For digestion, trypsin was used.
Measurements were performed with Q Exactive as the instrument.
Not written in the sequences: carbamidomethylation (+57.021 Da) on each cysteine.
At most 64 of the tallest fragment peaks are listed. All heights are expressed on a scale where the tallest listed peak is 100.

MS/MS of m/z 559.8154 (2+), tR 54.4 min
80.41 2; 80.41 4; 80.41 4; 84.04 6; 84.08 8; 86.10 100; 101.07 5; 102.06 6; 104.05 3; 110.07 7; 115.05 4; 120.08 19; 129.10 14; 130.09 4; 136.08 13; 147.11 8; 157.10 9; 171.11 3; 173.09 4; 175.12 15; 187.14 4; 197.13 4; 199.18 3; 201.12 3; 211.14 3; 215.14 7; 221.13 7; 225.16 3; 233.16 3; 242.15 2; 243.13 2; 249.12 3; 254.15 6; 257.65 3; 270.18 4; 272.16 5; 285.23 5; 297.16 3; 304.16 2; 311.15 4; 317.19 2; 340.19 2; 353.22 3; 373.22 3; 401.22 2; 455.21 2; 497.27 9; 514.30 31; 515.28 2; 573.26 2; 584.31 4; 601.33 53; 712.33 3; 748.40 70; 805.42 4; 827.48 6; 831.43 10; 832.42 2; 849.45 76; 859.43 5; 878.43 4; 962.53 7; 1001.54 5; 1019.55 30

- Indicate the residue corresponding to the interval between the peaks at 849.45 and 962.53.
  Here the gap is 113.08, a match for leucine or isoleucine (L/I) with its residue mass of 113.08.

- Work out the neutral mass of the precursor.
  (m/z − 1.00728) × 2 = 1117.616 Da.

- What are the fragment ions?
  175.12 y_1+ | 304.16 y_2+ | 514.30 y_4+ | 601.33 y_5+ | 748.40 y_6+ | 849.45 y_7+ | 962.53 y_8+ | 1019.55 y_9+ | 157.10 b_2+ | 270.18 b_3+ | 497.27 y_4-NH3+ | 584.31 y_5-NH3+ | 831.43 y_7-H2O+ | 832.42 y_7-NH3+ | 1001.54 y_9-H2O+ | 353.22 b_4-H2O+ | 129.10 a_2+ | 171.11 internal GL | 187.14 internal LT-CO | 197.13 internal LT-H2O | 211.14 internal PL | 215.14 internal LT | 221.13 internal TF-CO | 243.13 internal LE | 249.12 internal TF | 254.15 internal GLT-H2O | 272.16 internal GLT | 340.19 internal PLE | 84.04 imm(E-H2O) | 86.10 imm(L/I) | 102.06 imm(E) | 120.08 imm(F)

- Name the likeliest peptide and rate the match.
  VGLTFSPLER (99%)

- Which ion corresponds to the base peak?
  The ion observed at m/z 86.10 is imm(L/I). It represents the immonium ion of leucine or isoleucine.

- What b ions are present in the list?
  b2 and b3.

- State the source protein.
  Major surface protein (FUT82_13720, A0AAE6IVI7, Treponema phagedenis), residues 532 to 541; it is shared, with other genes numbering 1.